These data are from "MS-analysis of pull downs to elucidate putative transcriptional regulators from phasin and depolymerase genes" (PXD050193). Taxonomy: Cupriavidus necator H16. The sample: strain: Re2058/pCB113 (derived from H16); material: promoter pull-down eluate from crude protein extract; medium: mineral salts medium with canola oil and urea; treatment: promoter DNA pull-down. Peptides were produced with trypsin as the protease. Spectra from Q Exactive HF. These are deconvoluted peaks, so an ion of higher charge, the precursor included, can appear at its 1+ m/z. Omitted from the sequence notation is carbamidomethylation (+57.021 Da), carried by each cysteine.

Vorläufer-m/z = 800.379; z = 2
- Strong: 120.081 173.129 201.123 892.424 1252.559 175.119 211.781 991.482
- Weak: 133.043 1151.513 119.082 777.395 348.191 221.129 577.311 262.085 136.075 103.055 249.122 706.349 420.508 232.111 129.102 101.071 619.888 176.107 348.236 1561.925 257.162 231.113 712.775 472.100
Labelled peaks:
y_1 175.119
y_5 577.311
y_6 706.349
y_7 777.395
y_8 892.424
y_9 991.482
y_10 1151.513
y_11 1252.559
b_2 201.123
b_3 348.191
y_2-NH3 257.162
a_2 173.129
internal FT-CO 221.129
internal FT-H2O 231.113
internal FT 249.122
internal TC 262.085
immonium F 120.081
immonium C(cam) 133.043
Possible sequences:
1. SLFTCVDAETMAVR [0.99]
Modified residues: only the fixed ones
Elemental formula: C67H110N18O23S2
Backbone bonds with an ion: 9 of 13
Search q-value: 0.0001
Organism: Cupriavidus necator
Residues whose order the peaks leave open: S1-L2, T10-V13